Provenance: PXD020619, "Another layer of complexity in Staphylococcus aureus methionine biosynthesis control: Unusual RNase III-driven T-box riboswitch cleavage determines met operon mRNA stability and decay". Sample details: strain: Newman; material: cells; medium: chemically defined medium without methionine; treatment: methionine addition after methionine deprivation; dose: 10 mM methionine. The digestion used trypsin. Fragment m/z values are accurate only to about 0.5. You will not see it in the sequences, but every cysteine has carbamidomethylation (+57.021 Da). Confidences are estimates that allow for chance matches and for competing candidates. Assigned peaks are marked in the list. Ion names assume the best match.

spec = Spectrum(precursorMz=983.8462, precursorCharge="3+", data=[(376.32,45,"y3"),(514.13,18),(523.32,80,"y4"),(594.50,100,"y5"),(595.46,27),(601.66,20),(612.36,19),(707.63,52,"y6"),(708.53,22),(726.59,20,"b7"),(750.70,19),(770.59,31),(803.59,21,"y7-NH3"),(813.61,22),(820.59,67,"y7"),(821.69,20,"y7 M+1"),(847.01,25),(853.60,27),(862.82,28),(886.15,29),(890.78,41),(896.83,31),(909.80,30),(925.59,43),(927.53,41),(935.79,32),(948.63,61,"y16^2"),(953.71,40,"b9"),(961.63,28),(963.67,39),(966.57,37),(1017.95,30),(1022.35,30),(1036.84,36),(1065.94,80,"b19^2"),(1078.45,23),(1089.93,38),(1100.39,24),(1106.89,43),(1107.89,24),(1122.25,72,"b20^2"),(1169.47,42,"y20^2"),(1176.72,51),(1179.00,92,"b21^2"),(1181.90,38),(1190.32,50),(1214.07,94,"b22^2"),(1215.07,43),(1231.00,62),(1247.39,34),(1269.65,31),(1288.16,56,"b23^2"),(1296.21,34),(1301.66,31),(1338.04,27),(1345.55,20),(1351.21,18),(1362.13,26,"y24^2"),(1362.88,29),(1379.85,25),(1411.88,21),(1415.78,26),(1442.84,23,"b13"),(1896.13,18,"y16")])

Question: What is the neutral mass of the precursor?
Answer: From (m/z − 1.00728) × 3 we get 2948.517 Da.

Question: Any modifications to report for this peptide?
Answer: Nope.

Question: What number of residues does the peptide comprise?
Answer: Residues: 26.

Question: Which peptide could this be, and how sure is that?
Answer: ILATDVLNLTQLFENEGEEILAFSNR, very high

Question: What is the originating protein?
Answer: Uncharacterized protein (NWMN_1947, A0A0H3K9I5), residues 269 to 294.

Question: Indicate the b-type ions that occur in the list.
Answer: b7, b9, b13, b19, b20, b21, b22 and b23.